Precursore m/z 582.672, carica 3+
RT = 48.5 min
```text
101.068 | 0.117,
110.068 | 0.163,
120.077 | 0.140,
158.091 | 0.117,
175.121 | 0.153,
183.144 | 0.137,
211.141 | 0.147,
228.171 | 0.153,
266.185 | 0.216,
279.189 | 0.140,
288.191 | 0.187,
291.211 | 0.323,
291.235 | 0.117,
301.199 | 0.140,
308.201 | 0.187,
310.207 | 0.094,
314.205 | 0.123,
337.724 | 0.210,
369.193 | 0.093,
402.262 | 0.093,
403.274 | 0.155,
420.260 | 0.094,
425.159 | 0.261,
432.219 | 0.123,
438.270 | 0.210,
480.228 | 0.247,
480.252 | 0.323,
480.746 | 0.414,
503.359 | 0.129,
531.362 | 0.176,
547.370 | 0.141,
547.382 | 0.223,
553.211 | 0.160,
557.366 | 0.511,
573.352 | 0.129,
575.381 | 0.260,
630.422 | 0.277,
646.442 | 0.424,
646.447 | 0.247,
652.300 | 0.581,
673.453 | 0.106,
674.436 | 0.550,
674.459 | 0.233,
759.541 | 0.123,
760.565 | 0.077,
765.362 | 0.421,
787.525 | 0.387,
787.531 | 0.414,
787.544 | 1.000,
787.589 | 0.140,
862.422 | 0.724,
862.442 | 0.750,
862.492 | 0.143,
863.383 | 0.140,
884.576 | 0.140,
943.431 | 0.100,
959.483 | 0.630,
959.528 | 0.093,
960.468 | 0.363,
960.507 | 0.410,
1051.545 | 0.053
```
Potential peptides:
1. (+144.10)-K(+144.10)GTVLPPLVQC(+45.99)TR, probability 99%
Share of listed intensity explained: 43% | Cleavages seen: 9 of 12 | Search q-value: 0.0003 | Protein: Protein COBRA (COB, Q94KT8) | Location: 283-295 | Observed mass: 1744.994 Da | Residues whose order the peaks leave open: K1-T3, C11-T12
Fragment assignments:
158.091  y1-NH3
175.121  y1
279.189  b3-H2O++
288.191  b3++
314.205  internal TVL
337.724  b4++
425.159  y3
438.270  internal PLVQ
480.252  y8++
547.382  a3
553.211  y4
557.366  b3-H2O
575.381  b3
646.447  a4
652.300  y5
674.436  b4
765.362  y6
787.525  b5
862.422  y7
884.576  b6
959.483  y8

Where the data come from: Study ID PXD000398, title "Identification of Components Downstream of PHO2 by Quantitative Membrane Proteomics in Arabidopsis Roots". The material is from Arabidopsis thaliana. Recorded for this sample: material: root; fraction: SCX fraction 48. Digestion was done with trypsin. MS instrument: TripleTOF 5600.